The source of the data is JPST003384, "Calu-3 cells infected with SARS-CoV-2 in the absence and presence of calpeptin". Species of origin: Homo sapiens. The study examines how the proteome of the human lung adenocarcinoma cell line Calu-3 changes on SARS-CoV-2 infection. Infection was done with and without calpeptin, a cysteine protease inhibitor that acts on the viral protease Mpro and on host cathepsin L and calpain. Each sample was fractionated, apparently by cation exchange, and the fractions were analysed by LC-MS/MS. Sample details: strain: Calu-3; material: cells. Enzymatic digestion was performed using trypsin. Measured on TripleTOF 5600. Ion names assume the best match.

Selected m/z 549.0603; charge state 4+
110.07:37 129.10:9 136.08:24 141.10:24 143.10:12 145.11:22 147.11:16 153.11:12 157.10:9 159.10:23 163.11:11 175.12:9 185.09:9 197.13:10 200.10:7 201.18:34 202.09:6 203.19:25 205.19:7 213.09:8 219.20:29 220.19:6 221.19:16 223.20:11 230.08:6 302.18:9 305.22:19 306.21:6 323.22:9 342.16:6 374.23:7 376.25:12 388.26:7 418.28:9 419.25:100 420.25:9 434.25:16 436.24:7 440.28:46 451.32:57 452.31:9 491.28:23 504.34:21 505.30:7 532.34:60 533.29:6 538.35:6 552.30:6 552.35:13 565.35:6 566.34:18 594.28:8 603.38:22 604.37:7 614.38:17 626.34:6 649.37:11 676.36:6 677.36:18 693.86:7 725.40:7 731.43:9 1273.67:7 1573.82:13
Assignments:
ion	m/z
y1 +K(+304.21)	451.32
y2 +Y	614.38
b1 +(+304.21)-N	419.25
b2 +L	532.34
b3 +A	603.38
b4 +Q	731.43
y6-NH3²⁺	552.30
y10-NH3	1573.82
a2	504.34
immonium H	110.07
immonium Y	136.08
Top hit: (+304.21)-NLAQLNDIHQQYK(+304.21), probability 99%
Formula: C83[13C]14H157N27[15N]2O28
Intensity explained: 36%
Cleavages seen: 6 of 12
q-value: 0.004
From protein: Coiled-coil domain-containing protein 134 (CCDC134, Q9H6E4)
Organism: Homo sapiens
Measured neutral mass: 2192.212 Da
Order not fixed by the main ion series: L5-Q11